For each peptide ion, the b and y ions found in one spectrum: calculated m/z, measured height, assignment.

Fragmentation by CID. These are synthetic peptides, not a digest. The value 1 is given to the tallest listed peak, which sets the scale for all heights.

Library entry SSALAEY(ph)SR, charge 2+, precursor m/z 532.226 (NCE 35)
(175.071,0.08) b2
(246.108,0.19) b3
(262.151,0.07) y2
(359.193,0.27) b4
(409.676,0.17) y6++
(430.230,0.25) b5
(445.194,0.20) y7++
(488.710,0.07) y8++
(505.181,0.31) y3
(559.272,0.09) b6
(634.223,0.53) y4
(705.260,1.00) y5
(802.302,0.05) b7
(818.344,0.20) y6
(889.334,0.11) b8

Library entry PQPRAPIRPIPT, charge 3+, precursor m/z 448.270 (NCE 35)
(217.118,0.06) y2
(226.119,0.16) b2
(427.255,0.22) y4
(458.777,0.01) b8++
(550.310,0.09) b5
(559.346,1.00) y10++
(563.846,0.31) b10++
(623.375,0.08) y11++

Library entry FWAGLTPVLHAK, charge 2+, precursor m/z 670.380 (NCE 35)
(218.150,0.04) y2
(334.155,0.40) b2
(355.209,0.08) y3
(383.235,0.05) y7++
(405.192,0.13) b3
(462.214,0.08) b4
(468.293,0.13) y4
(503.806,0.18) y10++
(561.808,0.02) b10++
(567.361,0.02) y5
(575.298,0.27) b5
(596.846,0.13) y11++
(597.327,0.10) b11++
(664.414,0.47) y6
(676.345,0.03) b6
(765.462,0.84) y7
(773.398,0.02) b7
(872.466,0.03) b8
(878.546,0.15) y8
(935.567,0.58) y9
(985.551,0.04) b9
(1006.604,1.00) y10
(1122.609,0.07) b10
(1192.684,0.02) y11
(1193.647,0.05) b11